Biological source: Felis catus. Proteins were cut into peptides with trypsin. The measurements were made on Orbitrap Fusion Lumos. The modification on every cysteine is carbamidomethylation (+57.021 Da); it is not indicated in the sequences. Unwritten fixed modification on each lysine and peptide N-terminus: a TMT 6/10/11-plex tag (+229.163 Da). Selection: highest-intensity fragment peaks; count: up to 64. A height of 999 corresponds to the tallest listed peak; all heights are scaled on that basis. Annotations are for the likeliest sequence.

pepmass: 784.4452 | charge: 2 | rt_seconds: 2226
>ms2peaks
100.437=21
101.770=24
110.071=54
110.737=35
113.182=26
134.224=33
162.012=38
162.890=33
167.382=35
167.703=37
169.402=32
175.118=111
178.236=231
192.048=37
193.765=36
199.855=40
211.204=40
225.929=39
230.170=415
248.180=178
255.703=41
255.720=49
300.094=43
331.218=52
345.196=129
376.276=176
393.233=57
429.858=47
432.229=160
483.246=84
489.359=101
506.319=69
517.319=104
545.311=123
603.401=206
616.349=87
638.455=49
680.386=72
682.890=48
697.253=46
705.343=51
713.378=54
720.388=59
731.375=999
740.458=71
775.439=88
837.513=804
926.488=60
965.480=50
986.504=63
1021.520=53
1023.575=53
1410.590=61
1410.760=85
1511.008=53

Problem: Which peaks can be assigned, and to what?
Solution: 376.276 = y1, 489.359 = y2, 603.401 = y3, 740.458 = y4, 837.513 = y5, 1023.575 = y7, 345.196 = b1, 432.229 = b2, 545.311 = b3, 616.349 = b4, 731.375 = b5, 965.480 = b7, 483.246 = b7^2, 517.319 = a3, 775.439 = prec-H2O^2, 110.071 = imm H, 230.170 = cleaved tag

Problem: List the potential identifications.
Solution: DSIADPHNLK
Estimated confidence: secure

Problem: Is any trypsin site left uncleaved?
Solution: No.

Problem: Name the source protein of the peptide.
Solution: Fumarylacetoacetase-like C-terminal domain-containing protein (FAHD2A, A0ABI7Y0I2), residues 229 to 238.

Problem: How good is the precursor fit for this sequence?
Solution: The m/z calculates to 784.4459, so the error is -0.8 ppm.

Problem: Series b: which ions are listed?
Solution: b1, b2, b3, b4, b5 and b7.